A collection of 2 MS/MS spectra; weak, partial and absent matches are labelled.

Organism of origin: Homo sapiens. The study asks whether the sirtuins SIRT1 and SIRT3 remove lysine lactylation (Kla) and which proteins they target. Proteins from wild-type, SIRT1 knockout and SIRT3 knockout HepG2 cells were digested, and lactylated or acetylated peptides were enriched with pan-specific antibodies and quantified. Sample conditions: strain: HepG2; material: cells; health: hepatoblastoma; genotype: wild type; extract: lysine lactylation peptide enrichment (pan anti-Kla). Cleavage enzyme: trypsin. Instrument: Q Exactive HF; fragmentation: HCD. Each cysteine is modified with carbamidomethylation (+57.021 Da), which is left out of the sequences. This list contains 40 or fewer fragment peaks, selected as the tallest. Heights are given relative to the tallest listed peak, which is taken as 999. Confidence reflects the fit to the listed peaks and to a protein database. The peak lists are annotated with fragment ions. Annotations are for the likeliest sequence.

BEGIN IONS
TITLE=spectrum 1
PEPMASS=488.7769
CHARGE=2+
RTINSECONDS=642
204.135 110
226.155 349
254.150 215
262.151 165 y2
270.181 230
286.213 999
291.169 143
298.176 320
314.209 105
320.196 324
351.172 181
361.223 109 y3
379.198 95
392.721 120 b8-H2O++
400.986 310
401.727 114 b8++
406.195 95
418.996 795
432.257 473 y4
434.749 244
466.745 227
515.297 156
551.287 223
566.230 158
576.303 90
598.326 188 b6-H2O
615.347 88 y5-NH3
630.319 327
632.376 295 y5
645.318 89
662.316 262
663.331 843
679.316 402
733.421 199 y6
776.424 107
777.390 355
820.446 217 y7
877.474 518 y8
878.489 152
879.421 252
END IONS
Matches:
1. VGSTK(lac)AVSR [75%]
2. something unlisted [25%]

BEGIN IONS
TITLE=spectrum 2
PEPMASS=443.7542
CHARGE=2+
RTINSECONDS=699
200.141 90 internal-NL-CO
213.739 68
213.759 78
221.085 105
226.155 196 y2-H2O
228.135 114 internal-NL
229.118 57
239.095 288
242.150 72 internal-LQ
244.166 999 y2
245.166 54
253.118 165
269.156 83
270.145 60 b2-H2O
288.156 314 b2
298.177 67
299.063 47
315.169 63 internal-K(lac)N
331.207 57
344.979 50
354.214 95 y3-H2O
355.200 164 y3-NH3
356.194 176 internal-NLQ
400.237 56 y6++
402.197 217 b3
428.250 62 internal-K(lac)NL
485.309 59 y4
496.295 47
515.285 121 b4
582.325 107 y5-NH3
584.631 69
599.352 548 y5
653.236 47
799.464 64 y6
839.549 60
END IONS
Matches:
1. SK(lac)NLQPK [75%]
2. something unlisted [25%]